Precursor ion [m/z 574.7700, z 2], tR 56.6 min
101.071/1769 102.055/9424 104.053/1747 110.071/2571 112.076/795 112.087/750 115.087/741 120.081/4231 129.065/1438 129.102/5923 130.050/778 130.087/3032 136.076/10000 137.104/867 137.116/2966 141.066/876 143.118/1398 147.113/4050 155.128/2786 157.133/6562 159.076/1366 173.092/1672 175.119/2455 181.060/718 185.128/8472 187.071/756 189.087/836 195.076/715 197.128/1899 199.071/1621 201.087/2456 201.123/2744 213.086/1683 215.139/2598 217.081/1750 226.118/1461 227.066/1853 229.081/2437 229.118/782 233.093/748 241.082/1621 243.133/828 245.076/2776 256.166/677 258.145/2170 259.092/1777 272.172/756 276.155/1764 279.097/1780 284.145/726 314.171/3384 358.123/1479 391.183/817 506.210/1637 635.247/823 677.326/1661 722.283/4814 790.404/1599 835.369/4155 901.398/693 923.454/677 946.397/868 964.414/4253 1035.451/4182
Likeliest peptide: IAELSEDDQ(deam)K
P(correct): 99%
Elemental formula: C47H77N11O22; Calculated mass: 1147.5245 Da; Share of listed intensity explained: 45%; Protein: GTP-binding protein 4 (GTPBP4, Q9BZE4); Location: 296-305; Species: Homo sapiens; Stretches of unproven order: none
Peak assignments:
* 147.11 = y1
* 276.16 = y2
* 391.18 = y3
* 506.21 = y4
* 635.25 = y5
* 722.28 = y6
* 835.37 = y7
* 964.41 = y8
* 1035.45 = y9
* 185.13 = b2
* 314.17 = b3
* 129.10 = y1-H2O
* 130.09 = y1-NH3
* 258.15 = y2-H2O
* 946.40 = y8-H2O
* 157.13 = a2
* 102.06 = immonium E

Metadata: The sample was sourced from Homo sapiens. For digestion, trypsin was used. Fragmentation | HCD.